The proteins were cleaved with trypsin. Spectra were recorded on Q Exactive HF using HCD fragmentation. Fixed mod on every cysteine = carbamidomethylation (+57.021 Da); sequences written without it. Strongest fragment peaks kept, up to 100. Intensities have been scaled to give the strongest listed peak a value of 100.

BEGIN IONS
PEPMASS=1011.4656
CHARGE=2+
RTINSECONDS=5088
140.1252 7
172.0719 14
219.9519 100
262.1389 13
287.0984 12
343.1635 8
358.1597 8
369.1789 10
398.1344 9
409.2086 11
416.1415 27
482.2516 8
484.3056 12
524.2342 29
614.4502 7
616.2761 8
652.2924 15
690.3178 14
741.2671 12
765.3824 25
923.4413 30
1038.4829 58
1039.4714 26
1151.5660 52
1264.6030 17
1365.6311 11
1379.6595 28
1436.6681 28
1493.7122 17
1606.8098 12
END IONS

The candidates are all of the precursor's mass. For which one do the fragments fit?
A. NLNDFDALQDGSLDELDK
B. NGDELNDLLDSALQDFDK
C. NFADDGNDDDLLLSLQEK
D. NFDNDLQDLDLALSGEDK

(B)
b and y ions matched in the spectrum: 1 for A, 14 for B, 0 for C and 1 for D.

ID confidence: near certain, 99%
Assigned peaks:
ion	m/z
b2	172.0719
y2	262.1389
b3	287.0984
internal LND	343.1635
internal DEL	358.1597
b4-H2O	398.1344
y3	409.2086
b4	416.1415
y4	524.2342
y5	652.2924
b7-NH3	741.2671
y6	765.3824
y8	923.4413
y9	1038.4829
y10	1151.5660
y12	1379.6595
y13	1493.7122
y14	1606.8098